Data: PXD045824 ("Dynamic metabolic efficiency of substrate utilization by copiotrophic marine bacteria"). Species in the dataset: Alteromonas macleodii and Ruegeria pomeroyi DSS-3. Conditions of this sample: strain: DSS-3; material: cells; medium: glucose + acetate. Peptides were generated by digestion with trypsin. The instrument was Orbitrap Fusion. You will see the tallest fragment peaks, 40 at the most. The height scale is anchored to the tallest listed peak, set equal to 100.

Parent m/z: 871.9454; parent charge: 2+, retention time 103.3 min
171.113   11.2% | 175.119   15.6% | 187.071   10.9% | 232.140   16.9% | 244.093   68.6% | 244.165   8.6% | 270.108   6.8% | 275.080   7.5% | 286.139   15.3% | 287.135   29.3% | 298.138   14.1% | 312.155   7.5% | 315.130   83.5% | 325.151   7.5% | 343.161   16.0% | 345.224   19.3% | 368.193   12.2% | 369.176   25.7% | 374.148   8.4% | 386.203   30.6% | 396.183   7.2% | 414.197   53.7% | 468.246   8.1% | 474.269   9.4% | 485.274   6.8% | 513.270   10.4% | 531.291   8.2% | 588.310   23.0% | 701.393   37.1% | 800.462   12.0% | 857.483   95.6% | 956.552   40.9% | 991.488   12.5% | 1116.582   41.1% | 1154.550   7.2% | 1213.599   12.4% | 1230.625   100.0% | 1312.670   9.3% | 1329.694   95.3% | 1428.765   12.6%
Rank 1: GADAVVNC[+57.0215]VGVLNELGR - 0.99
Formula: C72H123N23O25S | Calculated mass: 1741.8781 Da | Precursor mass error: -1.1 ppm | Backbone bonds with an ion: 14 of 16 | Protein's organism: Ruegeria pomeroyi | Order taken from the database: G1-D3
Marked peaks:
171.113   11.2% "AV internal" | 175.119   15.6% "y1" | 187.071   10.9% "AD internal" | 232.140   16.9% "y2" | 244.093   68.6% "b3" | 244.165   8.6% "unassigned" | 270.108   6.8% "unassigned" | 275.080   7.5% "NC[+57.0215] internal" | 286.139   15.3% "DAV internal" | 287.135   29.3% "a4" | 298.138   14.1% "unassigned" | 312.155   7.5% "unassigned" | 315.130   83.5% "b4" | 325.151   7.5% "unassigned" | 343.161   16.0% "unassigned" | 345.224   19.3% "y3" | 368.193   12.2% "unassigned" | 369.176   25.7% "unassigned" | 374.148   8.4% "VNC[+57.0215] internal" | 386.203   30.6% "a5" | 396.183   7.2% "unassigned" | 414.197   53.7% "b5" | 468.246   8.1% "unassigned" | 474.269   9.4% "y4" | 485.274   6.8% "a6" | 513.270   10.4% "b6" | 531.291   8.2% "unassigned" | 588.310   23.0% "y5" | 701.393   37.1% "y6" | 800.462   12.0% "y7" | 857.483   95.6% "y8" | 956.552   40.9% "y9" | 991.488   12.5% "unassigned" | 1116.582   41.1% "y10" | 1154.550   7.2% "unassigned" | 1213.599   12.4% "y11-NH3" | 1230.625   100.0% "y11" | 1312.670   9.3% "y12-NH3" | 1329.694   95.3% "y12" | 1428.765   12.6% "y13"